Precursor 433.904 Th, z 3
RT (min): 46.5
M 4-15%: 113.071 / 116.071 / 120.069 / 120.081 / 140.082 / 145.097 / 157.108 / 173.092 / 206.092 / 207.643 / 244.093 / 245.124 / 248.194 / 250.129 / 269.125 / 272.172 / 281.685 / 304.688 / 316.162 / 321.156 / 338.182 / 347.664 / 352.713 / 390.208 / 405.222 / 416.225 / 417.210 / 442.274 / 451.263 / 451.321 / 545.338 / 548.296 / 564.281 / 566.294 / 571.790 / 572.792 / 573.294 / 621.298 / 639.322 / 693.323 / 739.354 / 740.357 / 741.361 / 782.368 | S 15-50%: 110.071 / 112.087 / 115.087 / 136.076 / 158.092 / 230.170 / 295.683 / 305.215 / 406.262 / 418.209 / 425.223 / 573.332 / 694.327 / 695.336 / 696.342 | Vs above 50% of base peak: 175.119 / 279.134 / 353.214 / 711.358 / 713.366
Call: [+304.2071]-GRSEDIYR - high
Molecular formula: C49[13C]7H91N15[15N]2O18
Calculated monoisotopic mass: 1298.6904 Da
Bond coverage: 6 of 7
Precursor neutral mass: 1298.690 Da
Marked peaks: y1 = 175.119, y2 = 338.182, y3 = 451.263, y4 = 566.294, y5 = 695.336, y6 = 782.368, b5++ = 425.223, y1-H2O = 157.108, y1-NH3 = 158.092, y2-NH3 = 321.156, immonium R-NH3 = 112.087, immonium Y = 136.076, tag ion = 305.215

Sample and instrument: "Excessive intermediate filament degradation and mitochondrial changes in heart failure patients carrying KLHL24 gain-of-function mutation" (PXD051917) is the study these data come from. The sample originates from Homo sapiens. Cardiomyocytes were lysed in SDS, reduced, alkylated, digested with trypsin, labelled with TMTpro, pooled and split into 20 high-pH fractions. FFPE heart tissue was digested label-free. Both were run on nanoLC C18 with Orbitrap Exploris 480 DDA. The digesting enzyme was trypsin. These are HCD spectra acquired on Orbitrap Exploris 480.